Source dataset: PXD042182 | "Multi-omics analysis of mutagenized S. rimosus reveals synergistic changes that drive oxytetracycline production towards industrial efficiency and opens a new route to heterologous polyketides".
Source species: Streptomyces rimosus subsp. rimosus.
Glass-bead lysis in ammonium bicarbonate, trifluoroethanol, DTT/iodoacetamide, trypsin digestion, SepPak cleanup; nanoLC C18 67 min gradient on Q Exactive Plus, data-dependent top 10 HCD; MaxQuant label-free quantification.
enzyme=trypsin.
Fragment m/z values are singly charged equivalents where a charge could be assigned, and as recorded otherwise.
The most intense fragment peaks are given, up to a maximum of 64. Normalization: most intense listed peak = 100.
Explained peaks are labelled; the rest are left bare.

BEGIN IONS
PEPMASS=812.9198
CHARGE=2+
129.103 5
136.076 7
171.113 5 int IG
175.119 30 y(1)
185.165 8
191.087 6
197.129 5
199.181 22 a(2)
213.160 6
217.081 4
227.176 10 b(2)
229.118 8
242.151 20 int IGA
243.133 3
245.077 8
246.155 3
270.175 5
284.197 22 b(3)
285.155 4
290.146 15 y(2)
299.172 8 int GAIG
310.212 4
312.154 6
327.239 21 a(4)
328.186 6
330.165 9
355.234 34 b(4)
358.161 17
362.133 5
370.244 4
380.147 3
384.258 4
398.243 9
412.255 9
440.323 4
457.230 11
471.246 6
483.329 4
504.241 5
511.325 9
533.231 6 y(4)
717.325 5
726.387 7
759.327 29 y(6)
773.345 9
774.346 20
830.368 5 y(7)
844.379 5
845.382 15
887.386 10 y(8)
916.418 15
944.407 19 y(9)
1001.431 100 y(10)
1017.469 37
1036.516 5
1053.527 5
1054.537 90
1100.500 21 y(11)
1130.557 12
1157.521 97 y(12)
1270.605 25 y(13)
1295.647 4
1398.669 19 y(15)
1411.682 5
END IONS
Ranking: {"LIGAIGVGGGAPEQDDR": 0.99}
Modified residues: none; Protein: Heme-binding protein (SRIMR7_19460, A0ABY3Z2Z9); Species: Streptomyces rimosus; Measured neutral mass: 1623.825 Da